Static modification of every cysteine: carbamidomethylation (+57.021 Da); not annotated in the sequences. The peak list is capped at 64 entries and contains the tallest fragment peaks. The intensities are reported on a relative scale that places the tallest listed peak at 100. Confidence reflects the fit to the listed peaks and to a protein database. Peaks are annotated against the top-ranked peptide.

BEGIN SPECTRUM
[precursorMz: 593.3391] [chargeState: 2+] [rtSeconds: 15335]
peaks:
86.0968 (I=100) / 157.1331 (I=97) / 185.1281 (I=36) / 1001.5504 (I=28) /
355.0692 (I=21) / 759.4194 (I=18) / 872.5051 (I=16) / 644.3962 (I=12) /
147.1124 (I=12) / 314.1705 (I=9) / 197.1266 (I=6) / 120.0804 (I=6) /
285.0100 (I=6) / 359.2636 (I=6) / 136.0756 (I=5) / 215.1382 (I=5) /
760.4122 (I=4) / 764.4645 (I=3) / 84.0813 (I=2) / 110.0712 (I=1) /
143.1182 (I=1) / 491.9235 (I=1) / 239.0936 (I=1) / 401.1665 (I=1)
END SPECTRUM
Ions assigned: y1 +K 147.1124 | y3 +VL 359.2636 | y6 +ADV 644.3962 | y7 +D 759.4194 | y8 +I 872.5051 | y9 +E 1001.5504 | b2 +AI 185.1281 | b3 +E 314.1705 | a2 157.1331 | int DADV 401.1665 | imm(K-NH3) 84.0813 | imm(L/I) 86.0968
Sequence: AIEIDADVVLK - confident, 99%
Formula: C53H92N12O18
Matched intensity: 84%
Taxon: Pseudomonas putida
Precursor neutral mass: 1184.664 Da
Order not fixed by the main ion series: A1-I2, A6-V8, V9-L10

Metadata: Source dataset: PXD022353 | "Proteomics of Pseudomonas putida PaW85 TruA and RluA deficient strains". Origin (species): Pseudomonas putida KT2440. Sample conditions: strain: PaW85 (KT2440 isogenic); material: whole cells; genotype: wild type; medium: M9 glucose + casamino acids; time: mid-log phase. The peptides come from proteins digested with trypsin. MS/MS acquired on LTQ Orbitrap XL.